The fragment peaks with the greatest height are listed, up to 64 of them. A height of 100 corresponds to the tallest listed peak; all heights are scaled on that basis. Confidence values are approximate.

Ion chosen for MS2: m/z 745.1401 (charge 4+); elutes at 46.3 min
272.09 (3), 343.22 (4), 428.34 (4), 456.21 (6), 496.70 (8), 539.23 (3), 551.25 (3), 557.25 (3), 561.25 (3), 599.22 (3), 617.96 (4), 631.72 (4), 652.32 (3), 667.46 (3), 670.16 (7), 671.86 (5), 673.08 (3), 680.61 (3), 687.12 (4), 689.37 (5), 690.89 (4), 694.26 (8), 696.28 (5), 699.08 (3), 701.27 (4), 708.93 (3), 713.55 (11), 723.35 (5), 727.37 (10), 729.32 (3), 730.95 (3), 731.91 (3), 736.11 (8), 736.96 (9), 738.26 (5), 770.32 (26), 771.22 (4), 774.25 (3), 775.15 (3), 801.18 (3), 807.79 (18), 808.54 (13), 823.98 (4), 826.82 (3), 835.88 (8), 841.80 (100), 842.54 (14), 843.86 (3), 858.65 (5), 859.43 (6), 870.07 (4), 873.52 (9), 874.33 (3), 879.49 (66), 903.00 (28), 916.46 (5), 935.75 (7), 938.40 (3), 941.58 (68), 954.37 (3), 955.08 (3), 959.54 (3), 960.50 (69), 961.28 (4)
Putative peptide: VGDALTLAVGHLDDLPGALS(fo)NLSDLHAHK (confidence 0.35); or VGDALTLAVGHLDDLPGALSNLS(fo)DLHAHK (confidence 0.25)
Localization is not certain.
Ion assignments (first sequence): 272.09: b3 | 343.22: b4 | 456.21: b5 | 496.70: y14³⁺ | 557.25: b6 | 713.55: y20³⁺ | 736.96: b15-H2O²⁺ | 770.32: y22³⁺ | 807.79: y23³⁺ | 841.80: y24³⁺ | 879.49: y25³⁺ or b10-H2O | 903.00: y26³⁺ | 941.58: y27³⁺ | 960.50: y28³⁺

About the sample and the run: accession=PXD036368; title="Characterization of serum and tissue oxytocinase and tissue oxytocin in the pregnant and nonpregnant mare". Organism: Equus caballus. The peptides come from proteins digested with trypsin. Spectra were acquired on Orbitrap Fusion. The fragment scans are low resolution (about ±0.5 m/z).